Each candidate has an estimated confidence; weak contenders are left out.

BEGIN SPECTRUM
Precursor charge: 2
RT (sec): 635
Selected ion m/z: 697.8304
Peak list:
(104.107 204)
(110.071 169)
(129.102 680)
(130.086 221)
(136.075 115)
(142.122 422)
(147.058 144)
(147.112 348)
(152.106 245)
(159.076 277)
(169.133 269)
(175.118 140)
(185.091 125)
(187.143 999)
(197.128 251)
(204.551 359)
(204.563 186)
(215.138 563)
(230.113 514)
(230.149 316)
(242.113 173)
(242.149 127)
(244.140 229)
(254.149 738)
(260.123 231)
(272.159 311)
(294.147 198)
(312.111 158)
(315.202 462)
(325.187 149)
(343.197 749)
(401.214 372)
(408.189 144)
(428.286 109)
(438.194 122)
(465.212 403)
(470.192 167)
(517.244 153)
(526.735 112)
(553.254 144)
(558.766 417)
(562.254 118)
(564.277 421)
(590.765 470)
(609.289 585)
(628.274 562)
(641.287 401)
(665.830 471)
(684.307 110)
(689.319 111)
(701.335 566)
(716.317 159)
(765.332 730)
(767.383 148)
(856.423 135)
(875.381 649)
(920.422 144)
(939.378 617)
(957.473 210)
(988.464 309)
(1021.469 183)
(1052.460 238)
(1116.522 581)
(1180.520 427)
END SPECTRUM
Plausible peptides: {"LTGAVM(+57.02)HYGNM(+15.99)K": "70%", "none of these": "30%"}
Marked peaks:
m/z 110.071: imm H
m/z 129.102: y1-H2O
m/z 130.086: y1-NH3
m/z 136.075: imm Y
m/z 147.112: y1
m/z 159.076: internal TG
m/z 187.143: a2
m/z 197.128: b2-H2O
m/z 215.138: b2
m/z 230.113: internal TGA
m/z 230.149: y2-CH4SO
m/z 254.149: b3-H2O
m/z 272.159: b3
m/z 294.147: y2
m/z 315.202: a4
m/z 325.187: b4-H2O
m/z 343.197: b4
m/z 401.214: y4-CH4SO
m/z 408.189: y3
m/z 465.212: y4
m/z 526.735: y8^2+
m/z 558.766: y10-CH4SO^2+
m/z 562.254: y9^2+
m/z 564.277: y5-CH4SO
m/z 590.765: y10^2+
m/z 609.289: y11-CH4SO^2+
m/z 628.274: y5
m/z 641.287: y11^2+
m/z 665.830: p-CH4SO^2+
m/z 689.319: p-NH3^2+
m/z 701.335: y6-CH4SO
m/z 765.332: y6
m/z 767.383: b7
m/z 988.464: y8-CH4SO
m/z 1052.460: y8
m/z 1116.522: y10-CH4SO
m/z 1180.520: y10

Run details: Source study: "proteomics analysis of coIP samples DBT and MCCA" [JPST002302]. Sample source (organism): Mus musculus. Sample details: genotype: wild type; treatment: anti-MCCA antibody pull-down. The protein sample was treated with trypsin for digestion. Which instrument and fragmentation? Q Exactive and HCD.